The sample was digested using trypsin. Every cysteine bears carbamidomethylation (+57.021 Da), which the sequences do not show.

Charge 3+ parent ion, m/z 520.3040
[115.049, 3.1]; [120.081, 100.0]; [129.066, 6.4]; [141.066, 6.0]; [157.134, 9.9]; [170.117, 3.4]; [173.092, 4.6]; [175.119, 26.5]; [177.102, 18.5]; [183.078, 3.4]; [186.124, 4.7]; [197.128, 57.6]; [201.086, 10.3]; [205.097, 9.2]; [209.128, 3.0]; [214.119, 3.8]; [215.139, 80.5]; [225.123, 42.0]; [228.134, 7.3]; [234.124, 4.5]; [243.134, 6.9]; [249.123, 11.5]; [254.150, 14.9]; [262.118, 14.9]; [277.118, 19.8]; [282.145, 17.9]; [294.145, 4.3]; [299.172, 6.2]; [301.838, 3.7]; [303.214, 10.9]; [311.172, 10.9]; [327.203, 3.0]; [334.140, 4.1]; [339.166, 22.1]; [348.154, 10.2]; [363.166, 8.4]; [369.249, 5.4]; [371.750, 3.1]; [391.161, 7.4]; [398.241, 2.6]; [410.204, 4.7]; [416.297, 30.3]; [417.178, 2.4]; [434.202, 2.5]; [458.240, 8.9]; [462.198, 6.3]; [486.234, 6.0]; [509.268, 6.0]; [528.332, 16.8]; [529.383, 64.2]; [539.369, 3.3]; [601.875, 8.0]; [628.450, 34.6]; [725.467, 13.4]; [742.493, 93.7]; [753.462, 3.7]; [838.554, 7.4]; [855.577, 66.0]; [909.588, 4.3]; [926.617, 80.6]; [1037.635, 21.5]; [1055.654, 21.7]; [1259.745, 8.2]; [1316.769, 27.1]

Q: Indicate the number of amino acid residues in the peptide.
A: Residues: 14.

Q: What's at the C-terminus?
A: R (arginine).

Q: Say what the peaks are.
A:
y1: 175.119
y2: 303.214
y3: 416.297
y4: 529.383
y5: 628.450
y6: 742.493
y6²⁺: 371.750
y7: 855.577
y8: 926.617
y9: 1055.654
y9²⁺: 528.332
y11: 1259.745
y12: 1316.769
b2: 243.134
y6-NH3: 725.467
y7-NH3: 838.554
y8-NH3: 909.588
b2-H2O: 225.123
b3-H2O: 282.145
b4-H2O: 339.166
b5-H2O: 486.234
a2: 215.139
int. GG: 115.049
int. EA-CO: 173.092
int. GF-CO: 177.102
int. EA-H2O: 183.078
int. NV-CO: 186.124
int. EA: 201.086
int. GF: 205.097
int. NV: 214.119
int. LN: 228.134
int. FE-CO: 249.123
int. GGF: 262.118
int. FE: 277.118
int. ALN: 299.172
int. LNV: 327.203
int. GFE: 334.140
int. FEA: 348.154
int. GGFE: 391.161
int. ALNV: 398.241
imm F: 120.081

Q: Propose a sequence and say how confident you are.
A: ELGGFEALNVILKR (confident)

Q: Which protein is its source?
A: HECT-type E3 ubiquitin transferase (SMACR_06263, A0A8S8ZDN5), residues 1290 to 1303.

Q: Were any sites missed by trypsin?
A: 1 (after K13).

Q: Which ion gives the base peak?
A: The signal at m/z 120.081 is annotated imm F: the immonium ion of phenylalanine.